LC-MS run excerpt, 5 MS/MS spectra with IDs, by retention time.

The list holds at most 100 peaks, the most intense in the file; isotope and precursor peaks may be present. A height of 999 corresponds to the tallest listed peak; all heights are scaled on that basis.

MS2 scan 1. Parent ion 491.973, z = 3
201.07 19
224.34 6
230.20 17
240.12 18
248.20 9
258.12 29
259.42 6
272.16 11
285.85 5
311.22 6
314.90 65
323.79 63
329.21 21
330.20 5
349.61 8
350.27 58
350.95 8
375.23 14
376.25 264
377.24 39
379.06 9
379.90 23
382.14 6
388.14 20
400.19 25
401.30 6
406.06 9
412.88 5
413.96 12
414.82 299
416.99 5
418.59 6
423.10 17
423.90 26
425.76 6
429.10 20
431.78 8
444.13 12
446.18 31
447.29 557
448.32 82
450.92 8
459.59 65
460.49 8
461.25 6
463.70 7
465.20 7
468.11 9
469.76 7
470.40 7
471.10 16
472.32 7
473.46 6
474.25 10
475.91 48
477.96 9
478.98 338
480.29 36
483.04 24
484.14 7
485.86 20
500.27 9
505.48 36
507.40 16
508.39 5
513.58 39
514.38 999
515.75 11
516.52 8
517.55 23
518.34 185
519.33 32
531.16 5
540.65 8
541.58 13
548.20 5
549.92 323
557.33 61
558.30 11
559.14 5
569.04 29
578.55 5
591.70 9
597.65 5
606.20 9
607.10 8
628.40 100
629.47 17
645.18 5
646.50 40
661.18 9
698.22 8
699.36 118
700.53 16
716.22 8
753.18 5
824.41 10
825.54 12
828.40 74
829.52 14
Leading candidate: [TMT6plex]-TLIAAEQAAK[TMT6plex] (prob. 99%)
Modifications: a TMT 6/10/11-plex tag on the N-terminus and a TMT 6/10/11-plex tag on K10; Chemical formula: C60[13C]8H118N14[15N]2O19; Calculated monoisotopic mass: 1472.8968 Da; Neutral mass: 1472.897 Da; Cleavage: one end was not made by the enzyme; Order not fixed by the main ion series: T1-I3
Ion assignments: y4++ = 323.79 | b5++ = 350.27 | y1+ = 376.25 | y1+ iso1 = 377.24 | y5++ = 388.14 | b6++ or y6-H2O++ = 414.82 | y6++ = 423.90 | y2+ = 447.29 | y2+ iso1 = 448.32 | b7++ = 478.98 | b8++ = 514.38 | y3+ = 518.34 | y3+ iso1 = 519.33 | b9++ = 549.92 | b3+ = 557.33 | b3+ iso1 = 558.30 | b4+ = 628.40 | b4+ iso1 = 629.47 | y4+ = 646.50 | b5+ = 699.36 | b5+ iso1 = 700.53

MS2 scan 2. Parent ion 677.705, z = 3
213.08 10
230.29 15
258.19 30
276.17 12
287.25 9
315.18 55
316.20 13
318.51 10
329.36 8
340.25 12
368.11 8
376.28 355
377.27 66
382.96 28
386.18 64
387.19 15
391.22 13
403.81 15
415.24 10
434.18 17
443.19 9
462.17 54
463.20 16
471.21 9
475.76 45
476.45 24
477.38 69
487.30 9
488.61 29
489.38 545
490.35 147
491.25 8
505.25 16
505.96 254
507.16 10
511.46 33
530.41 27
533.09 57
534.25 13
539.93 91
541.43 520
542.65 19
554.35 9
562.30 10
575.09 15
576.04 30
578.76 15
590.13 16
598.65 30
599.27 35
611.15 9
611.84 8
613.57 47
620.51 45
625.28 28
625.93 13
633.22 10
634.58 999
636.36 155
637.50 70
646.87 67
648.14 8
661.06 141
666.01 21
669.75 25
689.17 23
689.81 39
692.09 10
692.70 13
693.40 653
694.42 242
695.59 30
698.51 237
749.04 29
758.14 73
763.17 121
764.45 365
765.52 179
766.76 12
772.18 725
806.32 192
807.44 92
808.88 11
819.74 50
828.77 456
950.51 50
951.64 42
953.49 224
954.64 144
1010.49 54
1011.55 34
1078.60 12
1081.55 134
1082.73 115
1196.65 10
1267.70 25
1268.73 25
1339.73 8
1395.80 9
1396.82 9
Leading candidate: [TMT6plex]-GQDYLFGAN[Deamidated]AAGFLK[TMT6plex] (prob. 95%)
Modifications: a TMT 6/10/11-plex tag on the N-terminus, deamidation on N9 and a TMT 6/10/11-plex tag on K15; Chemical formula: C89[13C]8H145N19[15N]2O26; Calculated monoisotopic mass: 2030.0879 Da; Neutral mass: 2030.093 Da; Order not fixed by the main ion series: G1-D3, Y4-L5, N9-A10
Ion assignments: y1+ = 376.28 | y1+ iso1 = 377.27 | y5++ = 382.96 | y7++ = 475.76 | y2+ = 489.38 | y2+ iso1 = 490.35 | b7++ = 505.96 | y8++ = 511.46 | b3+ = 530.41 | y9++ = 539.93 | b8++ = 541.43 | y10++ = 613.57 | b10-H2O++ = 625.28 | b10++ = 634.58 | y3+ = 636.36 | y3+ iso1 = 637.50 | b11-H2O++ or y11-H2O++ = 661.06 | y4+ = 693.40 | y4+ iso1 = 694.42 | b12++ = 698.51 | b13-H2O++ = 763.17 | y5+ = 764.45 | y5+ iso1 = 765.52 | b13++ = 772.18 | b5+ = 806.32 | b5+ iso1 = 807.44 | b14++ = 828.77 | y7+ = 950.51 | b6+ = 953.49 | b6+ iso1 = 954.64 | b7+ = 1010.49 | b7+ iso1 = 1011.55 | b8+ = 1081.55 | b8+ iso1 = 1082.73 | b10+ = 1267.70

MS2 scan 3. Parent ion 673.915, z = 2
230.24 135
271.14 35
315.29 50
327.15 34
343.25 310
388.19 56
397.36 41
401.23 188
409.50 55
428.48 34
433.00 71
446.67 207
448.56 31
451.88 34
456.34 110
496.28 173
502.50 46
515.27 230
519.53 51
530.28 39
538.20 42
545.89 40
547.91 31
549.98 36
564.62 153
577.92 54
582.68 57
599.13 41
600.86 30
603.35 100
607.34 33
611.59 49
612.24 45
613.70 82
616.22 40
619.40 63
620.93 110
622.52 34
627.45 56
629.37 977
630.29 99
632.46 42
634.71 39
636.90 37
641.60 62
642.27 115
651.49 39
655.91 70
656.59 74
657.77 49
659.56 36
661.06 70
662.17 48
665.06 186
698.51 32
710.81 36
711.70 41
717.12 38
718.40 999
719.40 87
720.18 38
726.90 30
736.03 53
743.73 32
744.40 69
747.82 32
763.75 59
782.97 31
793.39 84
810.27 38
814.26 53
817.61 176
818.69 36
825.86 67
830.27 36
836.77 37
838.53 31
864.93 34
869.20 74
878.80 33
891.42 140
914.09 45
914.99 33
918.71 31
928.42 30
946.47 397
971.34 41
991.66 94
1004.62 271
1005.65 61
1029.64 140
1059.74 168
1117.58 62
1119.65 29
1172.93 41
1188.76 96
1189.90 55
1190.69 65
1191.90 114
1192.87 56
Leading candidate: [TMT6plex]-LIFDVELLR (prob. 99%)
Modifications: a TMT 6/10/11-plex tag on the N-terminus; Chemical formula: C61[13C]4H108N13[15N]O16; Calculated monoisotopic mass: 1345.8172 Da; Neutral mass: 1345.815 Da; Cleavage: one end was not made by the enzyme; Order not fixed by the main ion series: L8-R9
Ion assignments: y2-NH3+ = 271.14 | b1+ = 343.25 | y3+ = 401.23 | b2+ = 456.34 | y4+ = 530.28 | b3+ = 603.35 | y5+ = 629.37 | y5+ iso1 = 630.29 | p-H2O++ = 665.06 | b4+ = 718.40 | b4+ iso1 = 719.40 | y6+ = 744.40 | b5+ = 817.61 | b5+ iso1 = 818.69 | y7+ = 891.42 | b6-H2O+ = 928.42 | b6+ = 946.47 | y8+ = 1004.62 | y8+ iso1 = 1005.65 | b7+ = 1059.74

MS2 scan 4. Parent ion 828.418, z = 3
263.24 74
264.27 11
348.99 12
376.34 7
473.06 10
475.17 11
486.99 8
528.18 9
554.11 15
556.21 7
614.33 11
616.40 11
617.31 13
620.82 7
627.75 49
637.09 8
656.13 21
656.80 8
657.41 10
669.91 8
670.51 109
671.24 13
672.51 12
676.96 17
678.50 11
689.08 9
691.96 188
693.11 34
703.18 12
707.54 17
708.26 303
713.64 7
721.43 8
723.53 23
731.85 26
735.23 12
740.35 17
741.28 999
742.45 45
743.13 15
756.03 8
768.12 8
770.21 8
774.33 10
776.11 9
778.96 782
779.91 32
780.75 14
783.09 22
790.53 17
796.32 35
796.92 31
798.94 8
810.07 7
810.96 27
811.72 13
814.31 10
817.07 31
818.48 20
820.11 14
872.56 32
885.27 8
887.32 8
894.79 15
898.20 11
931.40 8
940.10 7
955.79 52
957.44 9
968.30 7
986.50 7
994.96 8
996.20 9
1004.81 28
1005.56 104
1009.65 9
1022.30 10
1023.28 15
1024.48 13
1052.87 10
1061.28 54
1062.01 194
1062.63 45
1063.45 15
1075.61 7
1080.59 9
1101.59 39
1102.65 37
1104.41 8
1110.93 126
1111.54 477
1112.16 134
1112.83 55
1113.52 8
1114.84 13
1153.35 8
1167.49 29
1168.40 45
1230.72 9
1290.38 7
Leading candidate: [TMT6plex]-VYHTVDYFGAPDAEDVLVLM (prob. 90%)
Modifications: a TMT 6/10/11-plex tag on the N-terminus; Chemical formula: C112[13C]4H172N23[15N]O34S; Calculated monoisotopic mass: 2482.2293 Da; Neutral mass: 2482.232 Da; Cleavage: one end was not made by the enzyme; Order not fixed by the main ion series: V1-F8, G9-A10, P11-D15, V16-L17
Ion assignments: y2+ = 263.24 | b8++ = 627.75 | b10++ = 691.96 | b15++ = 955.79 | b17++ = 1062.01 | y10+ = 1101.59 | b18++ = 1111.54 | b19++ = 1167.49

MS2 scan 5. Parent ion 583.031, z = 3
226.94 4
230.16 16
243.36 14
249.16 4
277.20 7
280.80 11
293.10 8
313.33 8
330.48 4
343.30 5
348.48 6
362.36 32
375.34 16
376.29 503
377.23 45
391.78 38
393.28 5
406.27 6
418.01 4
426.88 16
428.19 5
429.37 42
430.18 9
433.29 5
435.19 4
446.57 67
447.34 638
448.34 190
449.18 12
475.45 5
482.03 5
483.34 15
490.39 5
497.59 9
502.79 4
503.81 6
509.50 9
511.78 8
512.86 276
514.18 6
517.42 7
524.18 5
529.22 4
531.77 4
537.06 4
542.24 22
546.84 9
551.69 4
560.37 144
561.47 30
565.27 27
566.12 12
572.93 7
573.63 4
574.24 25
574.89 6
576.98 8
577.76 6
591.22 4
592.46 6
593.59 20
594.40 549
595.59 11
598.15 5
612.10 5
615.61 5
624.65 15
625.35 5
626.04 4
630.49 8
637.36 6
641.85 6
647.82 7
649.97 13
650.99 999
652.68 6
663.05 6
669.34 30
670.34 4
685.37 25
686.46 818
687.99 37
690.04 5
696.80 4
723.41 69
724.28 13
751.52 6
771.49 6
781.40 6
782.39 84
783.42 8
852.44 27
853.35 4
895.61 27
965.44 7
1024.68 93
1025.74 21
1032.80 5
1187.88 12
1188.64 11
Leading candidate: [TMT6plex]-PTLGAILEYLAK[TMT6plex] (prob. 99%)
Modifications: a TMT 6/10/11-plex tag on the N-terminus and a TMT 6/10/11-plex tag on K12; Chemical formula: C77[13C]8H141N15[15N]2O21; Calculated monoisotopic mass: 1746.0697 Da; Neutral mass: 1746.071 Da; Order not fixed by the main ion series: P1-A5
Ion assignments: y4++ = 362.36 | y1+ = 376.29 | y1+ iso1 = 377.23 | b6++ = 391.78 | y2-H2O+ = 429.37 | y2-H2O+ iso1 = 430.18 | y2+ = 447.34 | b8++ = 512.86 | y3+ = 560.37 | y3+ iso1 = 561.47 | b9++ = 594.40 | b10++ = 650.99 | b5+ = 669.34 | b5+ iso1 = 670.34 | b11++ = 686.46 | y4+ = 723.41 | y4+ iso1 = 724.28 | b6+ = 782.39 | b6+ iso1 = 783.42 | y5+ = 852.44 | y5+ iso1 = 853.35 | b7+ = 895.61 | b8+ = 1024.68 | b8+ iso1 = 1025.74

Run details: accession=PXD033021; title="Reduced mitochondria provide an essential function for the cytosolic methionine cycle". Origin (species): Paratrimastix pyriformis. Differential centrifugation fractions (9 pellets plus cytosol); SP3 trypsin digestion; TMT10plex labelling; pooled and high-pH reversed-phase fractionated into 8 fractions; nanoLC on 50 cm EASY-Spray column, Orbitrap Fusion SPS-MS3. The sample: material: cells; tmt channels: differential centrifugation subcellular fractions (LOPIT). Protease: trypsin. Acquisition details: instrument Orbitrap Fusion, fragmentation CID. Fragment masses are of low resolution, good to about 0.5 m/z.